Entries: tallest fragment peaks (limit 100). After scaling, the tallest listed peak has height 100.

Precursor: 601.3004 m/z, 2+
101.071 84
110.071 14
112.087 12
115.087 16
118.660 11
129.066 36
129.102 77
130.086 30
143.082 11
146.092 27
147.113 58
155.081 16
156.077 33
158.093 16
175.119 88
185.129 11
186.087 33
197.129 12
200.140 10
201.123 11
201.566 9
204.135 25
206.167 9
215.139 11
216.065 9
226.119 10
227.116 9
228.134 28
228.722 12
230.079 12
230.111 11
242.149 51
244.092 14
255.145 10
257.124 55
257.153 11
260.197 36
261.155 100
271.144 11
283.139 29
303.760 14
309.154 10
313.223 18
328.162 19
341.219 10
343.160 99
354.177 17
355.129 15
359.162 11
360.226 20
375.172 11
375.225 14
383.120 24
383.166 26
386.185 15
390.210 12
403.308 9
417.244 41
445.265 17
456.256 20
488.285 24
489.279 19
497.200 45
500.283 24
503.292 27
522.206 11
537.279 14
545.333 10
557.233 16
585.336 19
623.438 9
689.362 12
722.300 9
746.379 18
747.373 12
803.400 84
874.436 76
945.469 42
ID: AGQAAGGGELSQR (very high, 99%)
Modifications: none; Calculated monoisotopic mass: 1200.5847 Da; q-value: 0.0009; Species: Drosophila melanogaster; Precursor neutral mass: 1200.586 Da; Residues whose order the peaks leave open: A1-G2, G8-E9, S11-Q12
Interpreted peaks: 101.071 a2, 112.087 R-NH3 immonium, 129.066 b2, 158.093 y1-NH3, 175.119 y1, 186.087 int. AGG, 244.092 int. GGE, 257.124 b3, 328.162 b4, 390.210 y3, 503.292 y4, 689.362 y6, 746.379 y7, 803.400 y8, 874.436 y9, 945.469 y10

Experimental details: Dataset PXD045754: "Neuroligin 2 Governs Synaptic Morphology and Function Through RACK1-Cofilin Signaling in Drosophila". Sample source (organism): Drosophila melanogaster. Recorded for this sample: extract: affinity pull-down. The proteins were cleaved with trypsin. MS instrument: Q Exactive | fragmentation: HCD.